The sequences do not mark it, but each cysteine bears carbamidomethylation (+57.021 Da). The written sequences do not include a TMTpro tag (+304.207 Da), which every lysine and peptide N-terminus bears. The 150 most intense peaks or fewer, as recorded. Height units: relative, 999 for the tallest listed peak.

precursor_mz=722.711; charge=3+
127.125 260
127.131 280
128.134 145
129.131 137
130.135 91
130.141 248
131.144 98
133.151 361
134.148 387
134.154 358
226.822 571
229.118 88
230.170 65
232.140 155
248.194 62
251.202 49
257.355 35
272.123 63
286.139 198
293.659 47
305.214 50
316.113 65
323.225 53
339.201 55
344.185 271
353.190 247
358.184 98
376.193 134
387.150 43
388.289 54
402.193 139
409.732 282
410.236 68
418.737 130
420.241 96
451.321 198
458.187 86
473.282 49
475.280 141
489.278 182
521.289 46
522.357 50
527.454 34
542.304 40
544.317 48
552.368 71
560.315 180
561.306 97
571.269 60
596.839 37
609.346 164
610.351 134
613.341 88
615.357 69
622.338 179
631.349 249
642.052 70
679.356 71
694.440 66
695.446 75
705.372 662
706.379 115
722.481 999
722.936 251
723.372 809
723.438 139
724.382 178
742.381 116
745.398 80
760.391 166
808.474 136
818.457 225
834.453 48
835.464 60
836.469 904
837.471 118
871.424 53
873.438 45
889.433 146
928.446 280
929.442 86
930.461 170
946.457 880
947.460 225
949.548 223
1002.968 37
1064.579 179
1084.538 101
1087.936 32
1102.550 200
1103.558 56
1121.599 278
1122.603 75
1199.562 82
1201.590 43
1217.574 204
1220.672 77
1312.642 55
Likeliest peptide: DTTTIIDGVGEESAIQGR 0.99
PTMs: only the fixed ones | Elemental formula: C84[13C]7H153N23[15N]2O35 | Explained intensity: 57% | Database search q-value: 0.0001 | Measured neutral mass: 2165.111 Da | Order not fixed by the main ion series: T4-I5, I15-Q16, G17-R18
Explained peaks:
m/z 127.125: reporter
m/z 127.131: reporter
m/z 128.134: reporter
m/z 129.131: reporter
m/z 130.135: reporter
m/z 130.141: reporter
m/z 131.144: reporter
m/z 133.151: reporter
m/z 134.148: reporter
m/z 134.154: reporter
m/z 229.118: internal ID
m/z 232.140: y2+
m/z 272.123: internal DGV
m/z 286.139: internal IDG
m/z 305.214: intact tag
m/z 316.113: internal GEE
m/z 420.241: b1+
m/z 473.282: y4+
m/z 521.289: b2+
m/z 544.317: y5+
m/z 613.341: y6-H2O+
m/z 622.338: b3+
m/z 631.349: y6+
m/z 705.372: b4-H2O+
m/z 706.379: b4-H2O+ isotope
m/z 742.381: y7-H2O+
m/z 760.391: y7+
m/z 808.474: a5+
m/z 818.457: b5-H2O+
m/z 836.469: b5+
m/z 837.471: b5+ isotope
m/z 871.424: y8-H2O+
m/z 889.433: y8+
m/z 928.446: y9-H2O+
m/z 929.442: y9-H2O+ isotope
m/z 946.457: y9+
m/z 947.460: y9+ isotope
m/z 949.548: b6+
m/z 1064.579: b7+
m/z 1084.538: y11-H2O+
m/z 1102.550: y11+
m/z 1103.558: y11+ isotope
m/z 1121.599: b8+
m/z 1122.603: b8+ isotope
m/z 1199.562: y12-H2O+
m/z 1217.574: y12+
m/z 1220.672: b9+
m/z 1312.642: y13-H2O+

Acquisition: The peptides result from digestion with trypsin. Data were collected on Orbitrap Fusion Lumos.